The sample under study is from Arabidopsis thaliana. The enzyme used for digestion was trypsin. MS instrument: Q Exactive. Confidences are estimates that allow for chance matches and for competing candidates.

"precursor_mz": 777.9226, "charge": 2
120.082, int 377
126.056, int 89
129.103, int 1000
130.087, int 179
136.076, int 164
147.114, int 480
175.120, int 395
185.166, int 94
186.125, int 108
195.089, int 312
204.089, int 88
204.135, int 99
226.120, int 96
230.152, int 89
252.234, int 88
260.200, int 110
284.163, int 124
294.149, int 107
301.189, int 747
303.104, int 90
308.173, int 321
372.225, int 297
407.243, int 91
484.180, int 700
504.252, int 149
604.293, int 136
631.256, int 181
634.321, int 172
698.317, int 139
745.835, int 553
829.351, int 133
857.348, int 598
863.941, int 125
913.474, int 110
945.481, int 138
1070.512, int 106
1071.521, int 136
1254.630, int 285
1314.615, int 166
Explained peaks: y1-H2O 129.103, y3 301.189, y1 147.114, b3 308.173, b2 195.089, y4 372.225, y1-NH3 130.087, Imm-Y 136.076, b11 M+1 1071.521, y3-NH3 284.163, y2-H2O 186.125, b11 1070.512, y2 204.135, int(GPA) 226.120, b4 407.243
Peptide: HGIVYTSSGPALAPGK [99%]
Calculated monoisotopic mass: 1553.8202 Da | Precursor mass error: +6.7 ppm | Backbone bonds with an ion: 8 of 15 | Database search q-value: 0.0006 | Protein match: (thale cress) hypothetical protein (At1g21670, A0A178WNC1) | Organism: Arabidopsis thaliana | Residues the ladder does not order: H1-G2, Y5-A11